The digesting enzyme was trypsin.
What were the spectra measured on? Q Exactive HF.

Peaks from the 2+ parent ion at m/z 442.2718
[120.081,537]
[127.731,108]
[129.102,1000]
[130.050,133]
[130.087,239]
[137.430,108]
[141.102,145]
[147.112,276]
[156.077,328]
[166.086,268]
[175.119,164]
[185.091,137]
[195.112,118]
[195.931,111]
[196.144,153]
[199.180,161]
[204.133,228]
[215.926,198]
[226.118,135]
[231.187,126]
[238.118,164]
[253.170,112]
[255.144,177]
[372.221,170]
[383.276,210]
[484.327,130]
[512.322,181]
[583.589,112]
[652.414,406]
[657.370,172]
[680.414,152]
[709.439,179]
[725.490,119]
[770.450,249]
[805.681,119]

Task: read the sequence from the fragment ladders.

The neutral mass is 882.529 Da for the 2+ precursor at m/z 442.2718.

y ions, from the C-terminus, starting at water plus a proton (19.018):
y1 147.112: +128.094 = K
y2 204.133: +57.021 = G
y4 372.221: +168.088 = maybe A + P; order not shown
y6 657.370: +285.149 = maybe E + R, or V + W; order not shown
y7 770.450: +113.080 = L/I
From the last y ion up to MH+: 113.09 = L/I

b series, read from the N-terminus, starting from a proton (1.007):
b? 383.276: +382.269 = an unresolved gap
b? 512.322: +129.046 = E
b? 680.414: +168.092 = maybe A + P; order not shown
The last b ion falls 185.11 short of MH+ minus water, which corresponds to maybe G + K; order not shown

Across the two ladders, b 383.276 to the complement of y 657.370: 156.10 = R

Partial sequence: LLRE[gap 168.092]GK. Mass does not tell L from I, so L stands for either.

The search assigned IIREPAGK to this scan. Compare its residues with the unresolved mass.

PA accounts for the 168.092 gap (calc. 168.090).
Its calculated mass is 882.529 Da, and the precursor gives 882.529.

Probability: 0.99
Explained peaks:
- 147.112: y(1)
- 204.133: y(2)
- 372.221: y(4)
- 657.370: y(6)
- 770.450: y(7)
- 383.276: b(3)
- 512.322: b(4)
- 680.414: b(6)
- 129.102: y(1)-H2O
- 130.087: y(1)-NH3
- 199.180: a(2)
- 484.327: a(4)
- 652.414: a(6)
- 226.118: internal-PAG